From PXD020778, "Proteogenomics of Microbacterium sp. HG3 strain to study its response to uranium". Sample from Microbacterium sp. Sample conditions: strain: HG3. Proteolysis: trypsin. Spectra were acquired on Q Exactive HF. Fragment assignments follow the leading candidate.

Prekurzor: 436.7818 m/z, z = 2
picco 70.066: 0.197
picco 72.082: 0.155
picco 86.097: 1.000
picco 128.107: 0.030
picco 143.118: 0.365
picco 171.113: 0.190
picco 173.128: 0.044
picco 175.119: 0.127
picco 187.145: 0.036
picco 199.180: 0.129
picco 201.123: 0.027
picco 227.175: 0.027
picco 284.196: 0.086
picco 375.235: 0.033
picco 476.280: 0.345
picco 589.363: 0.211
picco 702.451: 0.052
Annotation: 175.119 is y1; 375.235 is y3; 476.280 is y4; 589.363 is y5; 702.451 is y6; 171.113 is b2; 284.196 is b3; 143.118 is a2; 173.128 is internal SL-CO; 199.180 is internal LL-CO; 201.123 is internal SL; 227.175 is internal LL; 86.097 is L/I immonium
Rank 1: GLLLTSLR
Estimated confidence: 0.95
Modified residues: none
Monoisotopic mass: 871.5491 Da
Precursor error: -0.1 ppm
Cleavages seen: 5 of 7
Order not fixed by the main ion series: G1-L2, S6-L7